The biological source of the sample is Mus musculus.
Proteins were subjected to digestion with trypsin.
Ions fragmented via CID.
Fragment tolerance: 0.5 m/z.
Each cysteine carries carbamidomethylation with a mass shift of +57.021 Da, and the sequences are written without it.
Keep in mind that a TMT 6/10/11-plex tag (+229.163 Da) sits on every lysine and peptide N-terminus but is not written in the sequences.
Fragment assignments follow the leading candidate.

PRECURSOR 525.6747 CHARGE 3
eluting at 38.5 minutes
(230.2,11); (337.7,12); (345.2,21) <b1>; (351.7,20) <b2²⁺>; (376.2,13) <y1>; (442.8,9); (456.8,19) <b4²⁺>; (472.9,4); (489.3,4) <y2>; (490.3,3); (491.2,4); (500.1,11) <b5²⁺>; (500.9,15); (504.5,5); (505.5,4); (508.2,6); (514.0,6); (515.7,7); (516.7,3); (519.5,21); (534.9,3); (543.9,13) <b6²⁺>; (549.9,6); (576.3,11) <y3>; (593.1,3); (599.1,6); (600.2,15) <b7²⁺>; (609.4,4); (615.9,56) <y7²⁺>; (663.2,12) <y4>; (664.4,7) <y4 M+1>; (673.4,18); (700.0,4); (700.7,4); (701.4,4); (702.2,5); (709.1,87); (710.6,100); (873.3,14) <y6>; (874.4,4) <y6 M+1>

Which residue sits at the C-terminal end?
Lysine, i.e. K.

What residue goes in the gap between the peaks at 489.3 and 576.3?
A difference of 87.0 is observed; it matches serine (S), residue mass 87.0.

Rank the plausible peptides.
DKPLSSIK
P(correct): 99%